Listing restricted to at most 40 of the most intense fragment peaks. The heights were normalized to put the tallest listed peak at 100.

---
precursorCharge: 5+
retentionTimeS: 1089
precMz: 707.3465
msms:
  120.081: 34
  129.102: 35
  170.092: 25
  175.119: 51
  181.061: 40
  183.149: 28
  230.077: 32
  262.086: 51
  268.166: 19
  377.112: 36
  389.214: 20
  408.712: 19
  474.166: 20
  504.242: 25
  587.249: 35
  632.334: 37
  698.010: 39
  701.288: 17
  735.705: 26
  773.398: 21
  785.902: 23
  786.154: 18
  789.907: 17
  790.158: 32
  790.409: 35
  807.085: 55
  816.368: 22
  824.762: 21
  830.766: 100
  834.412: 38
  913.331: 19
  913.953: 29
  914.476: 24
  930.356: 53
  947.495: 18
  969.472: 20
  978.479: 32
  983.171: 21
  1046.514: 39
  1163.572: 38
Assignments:
- 175.12: y(1) +R
- 389.21: y(3) +VD
- 504.24: y(4) +D
- 632.33: y(5) +K
- 834.41: y(6) +W[+15.9949]
- 947.50: y(7) +L
- 1163.57: y(9) +SE
- 913.95: y(15)++
- 1046.51: y(17)++ +HQ
- 698.01: y(17)+++
- 735.71: y(18)+++ +L
- 773.40: y(19)+++ +L
- 807.09: y(20)+++ +T
- 830.77: y(21)+++ +A
- 262.09: b(2) +NM[+15.9949]
- 377.11: b(3) +D
- 474.17: b(4) +P
- 587.25: b(5) +L
- 701.29: b(6) +N
- 930.36: b(8) +DN
- 969.47: y(16)-NH3++
- 913.33: b(8)-NH3
- 230.08: int. ND
- 120.08: imm F
Candidate sequences: {"NM[+15.9949]DPLNDNIATLLHQSSDKFVSELW[+15.9949]KDVDR": "90%"}
PTMs: oxidation on M2 and oxidation on W25; Calculated mass: 3531.6940 Da; Mass error: +0.6 ppm; Share of listed intensity explained: 68%; Precursor neutral mass: 3531.696 Da

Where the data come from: Sample details: strain: H9c2. Protease for the digest: trypsin. The experiment used HCD for fragmentation.